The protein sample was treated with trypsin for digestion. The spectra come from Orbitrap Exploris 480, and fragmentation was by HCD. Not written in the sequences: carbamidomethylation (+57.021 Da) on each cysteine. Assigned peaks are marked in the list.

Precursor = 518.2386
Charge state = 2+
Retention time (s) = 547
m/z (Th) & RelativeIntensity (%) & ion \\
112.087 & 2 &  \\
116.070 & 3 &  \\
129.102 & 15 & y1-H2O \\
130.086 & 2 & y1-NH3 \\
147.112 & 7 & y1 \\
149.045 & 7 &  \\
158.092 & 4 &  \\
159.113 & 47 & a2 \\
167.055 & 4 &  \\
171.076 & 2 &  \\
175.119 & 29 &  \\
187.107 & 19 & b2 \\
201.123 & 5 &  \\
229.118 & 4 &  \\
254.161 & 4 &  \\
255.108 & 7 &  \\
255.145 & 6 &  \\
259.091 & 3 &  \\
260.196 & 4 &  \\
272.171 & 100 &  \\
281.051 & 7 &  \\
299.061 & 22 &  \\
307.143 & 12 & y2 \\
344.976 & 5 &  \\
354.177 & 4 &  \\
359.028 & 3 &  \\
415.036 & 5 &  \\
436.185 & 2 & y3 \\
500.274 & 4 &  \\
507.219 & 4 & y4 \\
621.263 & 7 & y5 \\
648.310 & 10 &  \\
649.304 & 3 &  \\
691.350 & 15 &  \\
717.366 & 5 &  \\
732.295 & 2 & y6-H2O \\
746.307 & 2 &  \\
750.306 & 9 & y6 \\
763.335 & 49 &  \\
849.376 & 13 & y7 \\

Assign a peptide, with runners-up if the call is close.
SVVENAECK
Certainty: strong
Next best: none

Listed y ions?
y1, y2, y3, y4, y5, y6 and y7.

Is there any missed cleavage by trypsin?
None.

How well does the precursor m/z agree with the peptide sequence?
Calculation gives m/z 518.2424, hence an error of -7.3 ppm.

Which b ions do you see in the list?
b2.